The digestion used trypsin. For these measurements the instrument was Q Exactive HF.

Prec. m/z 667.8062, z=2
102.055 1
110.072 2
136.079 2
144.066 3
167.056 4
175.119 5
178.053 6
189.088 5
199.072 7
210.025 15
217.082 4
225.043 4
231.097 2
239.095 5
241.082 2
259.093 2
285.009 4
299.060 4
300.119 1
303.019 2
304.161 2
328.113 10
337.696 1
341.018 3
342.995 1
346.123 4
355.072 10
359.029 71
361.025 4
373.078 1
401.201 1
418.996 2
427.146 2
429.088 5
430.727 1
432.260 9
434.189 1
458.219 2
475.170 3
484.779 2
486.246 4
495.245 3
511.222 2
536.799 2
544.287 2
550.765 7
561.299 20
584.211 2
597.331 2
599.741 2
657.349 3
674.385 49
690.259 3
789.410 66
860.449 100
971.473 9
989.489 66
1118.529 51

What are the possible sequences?
1. DTEEADIEKER | near certain, 99%

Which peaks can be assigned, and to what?
175.119: y1, 304.161: y2, 432.260: y3, 561.299: y4, 674.385: y5, 337.696: y5^2+, 789.410: y6, 860.449: y7, 430.727: y7^2+, 989.489: y8, 495.245: y8^2+, 1118.529: y9, 217.082: b2, 346.123: b3, 475.170: b4, 657.349: y5-NH3, 971.473: y8-H2O, 486.246: y8-H2O^2+, 550.765: y9-H2O^2+, 199.072: b2-H2O, 328.113: b3-H2O, 189.088: a2, 231.097: TE internal, 241.082: EE-H2O internal, 259.093: EE internal, 102.055: imm E

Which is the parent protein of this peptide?
Uncharacterized protein (CHLRE_02g099500v5, A0A2K3E278), residues 128 to 138; it is shared, with other genes numbering 1.

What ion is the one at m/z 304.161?
m/z 304.161: y2, the last 2 residues (ER), charge 1+.

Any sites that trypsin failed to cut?
1: after K9.

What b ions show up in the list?
b2, b3 and b4.